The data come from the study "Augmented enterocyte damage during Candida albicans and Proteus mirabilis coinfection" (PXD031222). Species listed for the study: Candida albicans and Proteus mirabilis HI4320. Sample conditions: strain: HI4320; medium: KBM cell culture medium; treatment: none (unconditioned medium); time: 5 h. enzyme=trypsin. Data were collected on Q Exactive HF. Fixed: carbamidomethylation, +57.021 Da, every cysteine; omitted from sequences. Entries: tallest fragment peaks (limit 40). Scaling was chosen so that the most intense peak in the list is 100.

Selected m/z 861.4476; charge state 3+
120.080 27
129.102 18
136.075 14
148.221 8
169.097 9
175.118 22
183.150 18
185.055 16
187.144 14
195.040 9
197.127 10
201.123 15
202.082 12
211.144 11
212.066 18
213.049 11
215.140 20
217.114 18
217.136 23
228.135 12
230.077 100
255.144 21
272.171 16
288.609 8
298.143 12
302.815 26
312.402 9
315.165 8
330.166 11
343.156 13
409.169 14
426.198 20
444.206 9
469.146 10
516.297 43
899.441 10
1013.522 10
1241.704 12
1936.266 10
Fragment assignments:
  175.12 y1
  183.15 int(LP-CO)
  187.14 int(IT-CO)
  197.13 int(IT-H2O)
  202.08 a2
  211.14 int(LP)
  212.07 b2-H2O
  213.05 b2-NH3
  215.14 int(IT)
  228.14 int(NI)
  230.08 b2
  255.14 y2-NH3
  272.17 y2
  315.17 a3
  330.17 int(TLD)
  343.16 b3
  426.20 b4-H2O
  444.21 b4
  516.30 y4
  899.44 y7-NH3
  1013.52 y18++
  1241.70 y10
Ranked matches:
1. DNITLDLGNNAEAVILREDMLPR - 90%
Mass error: +1.5 ppm
Share of listed intensity explained: 63%
Bond coverage: 8 of 22
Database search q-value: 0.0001
Neutral mass: 2581.321 Da